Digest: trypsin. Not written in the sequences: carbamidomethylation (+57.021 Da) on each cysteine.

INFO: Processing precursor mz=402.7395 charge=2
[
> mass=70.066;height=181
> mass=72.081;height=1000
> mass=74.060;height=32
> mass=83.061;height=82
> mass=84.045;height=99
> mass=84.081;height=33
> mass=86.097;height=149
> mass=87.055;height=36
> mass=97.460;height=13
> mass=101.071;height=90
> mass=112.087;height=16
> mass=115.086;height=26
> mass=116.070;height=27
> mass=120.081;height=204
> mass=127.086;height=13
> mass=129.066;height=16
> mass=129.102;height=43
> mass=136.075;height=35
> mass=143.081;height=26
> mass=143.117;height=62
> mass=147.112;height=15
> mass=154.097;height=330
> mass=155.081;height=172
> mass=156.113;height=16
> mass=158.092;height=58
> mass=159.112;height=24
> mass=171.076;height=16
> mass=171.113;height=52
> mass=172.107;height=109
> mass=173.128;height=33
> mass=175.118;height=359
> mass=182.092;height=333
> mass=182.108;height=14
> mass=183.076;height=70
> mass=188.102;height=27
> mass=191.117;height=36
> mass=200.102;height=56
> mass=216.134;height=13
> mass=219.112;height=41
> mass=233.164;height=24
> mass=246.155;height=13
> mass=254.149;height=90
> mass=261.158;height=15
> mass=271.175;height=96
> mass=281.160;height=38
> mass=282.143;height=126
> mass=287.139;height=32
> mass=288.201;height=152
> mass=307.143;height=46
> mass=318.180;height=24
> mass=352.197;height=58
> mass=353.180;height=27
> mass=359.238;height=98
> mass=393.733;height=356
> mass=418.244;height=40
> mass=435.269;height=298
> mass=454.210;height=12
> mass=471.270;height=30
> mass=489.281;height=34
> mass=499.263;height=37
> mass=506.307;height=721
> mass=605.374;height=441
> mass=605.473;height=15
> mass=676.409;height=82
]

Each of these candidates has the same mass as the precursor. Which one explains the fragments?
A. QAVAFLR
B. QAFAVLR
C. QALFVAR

Candidate A.

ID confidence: almost certain, 99%
Fragment annotation: 175.12: y1; 288.20: y2; 435.27: y3; 506.31: y4; 605.37: y5; 676.41: y6; 200.10: b2; 158.09: y1-NH3; 418.24: y3-NH3; 489.28: y4-NH3; 182.09: b2-H2O; 183.08: b2-NH3; 281.16: b3-H2O; 282.14: b3-NH3; 352.20: b4-H2O; 353.18: b4-NH3; 499.26: b5-H2O; 101.07: a1; 172.11: a2; 271.18: a3; 393.73: precursor-H2O++; 143.12: internal AV-CO; 171.11: internal AV; 191.12: internal AF-CO; 219.11: internal AF; 233.16: internal FL-CO; 261.16: internal FL; 318.18: internal VAF; 72.08: Imm-V; 84.05: Imm-Q-NH3; 86.10: Imm-L/I; 112.09: Imm-R-NH3; 120.08: Imm-F